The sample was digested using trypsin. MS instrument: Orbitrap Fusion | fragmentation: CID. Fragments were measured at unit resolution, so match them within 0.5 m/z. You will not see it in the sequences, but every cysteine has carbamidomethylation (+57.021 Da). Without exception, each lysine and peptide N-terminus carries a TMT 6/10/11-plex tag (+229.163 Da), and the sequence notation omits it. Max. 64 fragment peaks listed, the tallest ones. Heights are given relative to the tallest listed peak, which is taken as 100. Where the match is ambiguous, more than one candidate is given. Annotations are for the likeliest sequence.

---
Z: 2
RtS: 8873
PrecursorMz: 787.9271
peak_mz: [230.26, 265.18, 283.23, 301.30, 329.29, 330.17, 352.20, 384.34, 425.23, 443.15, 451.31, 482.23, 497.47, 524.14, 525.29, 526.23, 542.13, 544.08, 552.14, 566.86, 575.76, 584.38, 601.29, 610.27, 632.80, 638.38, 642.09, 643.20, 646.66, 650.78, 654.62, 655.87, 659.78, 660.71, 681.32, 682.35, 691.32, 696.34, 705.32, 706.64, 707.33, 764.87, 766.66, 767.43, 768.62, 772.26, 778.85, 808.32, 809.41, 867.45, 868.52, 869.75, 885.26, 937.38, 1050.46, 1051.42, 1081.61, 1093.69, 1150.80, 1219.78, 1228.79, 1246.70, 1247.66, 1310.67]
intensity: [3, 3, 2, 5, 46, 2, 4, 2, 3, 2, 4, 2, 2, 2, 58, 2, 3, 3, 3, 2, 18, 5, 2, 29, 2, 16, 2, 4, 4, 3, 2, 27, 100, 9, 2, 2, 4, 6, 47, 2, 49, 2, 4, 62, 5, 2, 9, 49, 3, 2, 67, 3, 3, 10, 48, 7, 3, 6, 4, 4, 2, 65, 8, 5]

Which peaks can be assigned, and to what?
ion	m/z
b6	868.52
y11	1246.70
b5	767.43
b3	525.29
y6	707.33
y7	808.32
y9	1050.46
b1	329.29
y5	610.27
b4	638.38
y8	937.38
p-H2O^2+	778.85
y11 iso1	1247.66
y9 iso1	1051.42
b8	1093.69
b5 iso1	768.62
a1	301.30
b10	1310.67
y2	265.18
y7 iso1	809.41
y3	425.23
b3 iso1	526.23
a3	497.47
y4	482.23

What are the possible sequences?
VPVLETPQGCVF (almost certain, 99%)

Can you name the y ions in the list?
y2, y3, y4, y5, y6, y7, y8, y9 and y11.

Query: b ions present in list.
b1, b3, b4, b5, b6, b8 and b10.

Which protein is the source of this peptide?
DNA helicase (PAPYR_5678, A0ABQ8ULA4), residues 953 to 964.